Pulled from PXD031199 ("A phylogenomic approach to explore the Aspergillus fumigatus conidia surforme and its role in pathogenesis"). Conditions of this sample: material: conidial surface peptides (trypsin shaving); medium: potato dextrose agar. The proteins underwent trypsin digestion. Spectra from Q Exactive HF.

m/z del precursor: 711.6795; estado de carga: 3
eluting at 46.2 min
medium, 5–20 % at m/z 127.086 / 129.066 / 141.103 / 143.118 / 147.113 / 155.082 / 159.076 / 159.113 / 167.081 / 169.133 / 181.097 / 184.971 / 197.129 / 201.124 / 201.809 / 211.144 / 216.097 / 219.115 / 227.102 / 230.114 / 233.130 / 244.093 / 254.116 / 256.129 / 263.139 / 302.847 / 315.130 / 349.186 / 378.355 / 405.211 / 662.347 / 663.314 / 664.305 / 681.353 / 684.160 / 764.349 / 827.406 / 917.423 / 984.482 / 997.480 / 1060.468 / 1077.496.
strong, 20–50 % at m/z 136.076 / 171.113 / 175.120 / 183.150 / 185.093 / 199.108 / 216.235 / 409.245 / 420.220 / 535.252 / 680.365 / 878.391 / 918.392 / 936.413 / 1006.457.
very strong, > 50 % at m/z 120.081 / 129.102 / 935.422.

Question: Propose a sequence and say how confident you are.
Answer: PTPLPSSFASAAAGNTQDASSR (confidence 99%)

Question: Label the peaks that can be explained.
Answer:
m/z 120.081: immonium F
m/z 935.422: y9
m/z 420.220: y4
m/z 1006.457: y10
m/z 199.108: b2
m/z 409.245: b4
m/z 183.150: int PL-CO
m/z 171.113: a2
m/z 535.252: y5
m/z 918.392: y9-NH3
m/z 680.365: b7
m/z 878.391: y8
m/z 175.120: y1
m/z 185.093: int PS
m/z 764.349: y7
m/z 129.066: int AG
m/z 1077.496: y11
m/z 315.130: int QDA
m/z 216.097: int NT
m/z 211.144: int PL
m/z 349.186: y3
m/z 167.081: int PS-H2O
m/z 662.347: b7-H2O
m/z 1060.468: y11-NH3
m/z 663.314: y6
m/z 244.093: int QD
m/z 181.097: b2-H2O
m/z 917.423: y9-H2O
m/z 230.114: int TQ
m/z 159.076: int AS
m/z 219.115: int FA

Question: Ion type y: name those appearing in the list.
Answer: y1, y3, y4, y5, y6, y7, y8, y9, y10 and y11.

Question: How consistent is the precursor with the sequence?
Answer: The calculated m/z is 711.6784, so the error is +1.5 ppm.

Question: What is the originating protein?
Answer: GYF domain-containing protein (CNMCM8927_009487, A0AAN5YLG3, Aspergillus lentulus), residues 2 to 23; the same sequence is also encoded elsewhere (other genes: 3).